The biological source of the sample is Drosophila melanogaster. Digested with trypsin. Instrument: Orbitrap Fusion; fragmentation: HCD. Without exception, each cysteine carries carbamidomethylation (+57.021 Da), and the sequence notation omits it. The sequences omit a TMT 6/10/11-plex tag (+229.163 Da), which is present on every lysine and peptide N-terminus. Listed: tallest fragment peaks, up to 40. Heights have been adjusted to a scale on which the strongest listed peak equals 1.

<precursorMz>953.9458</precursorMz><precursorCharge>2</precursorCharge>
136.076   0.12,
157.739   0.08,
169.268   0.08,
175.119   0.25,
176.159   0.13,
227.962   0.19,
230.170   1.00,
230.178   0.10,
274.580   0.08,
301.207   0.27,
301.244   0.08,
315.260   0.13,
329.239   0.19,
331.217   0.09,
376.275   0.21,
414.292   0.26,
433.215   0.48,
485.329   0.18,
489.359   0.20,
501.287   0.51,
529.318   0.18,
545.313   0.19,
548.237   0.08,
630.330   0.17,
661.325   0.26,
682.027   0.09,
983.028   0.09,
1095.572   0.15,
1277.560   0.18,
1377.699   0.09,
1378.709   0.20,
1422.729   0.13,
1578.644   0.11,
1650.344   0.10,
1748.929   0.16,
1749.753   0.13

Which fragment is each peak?
175.119 = y1 +R, 433.215 = y4 +NGS, 548.237 = y5 +D, 661.325 = y6 +L, 1277.560 = y11, 1578.644 = y14 +GDE, 329.239 = b1 +V, 501.287 = b3 +GD, 630.330 = b4 +E, 301.244 = a1, 230.170 = whole tag

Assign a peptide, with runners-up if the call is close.
VGDEPMICDLDNGSR (firm, 99%)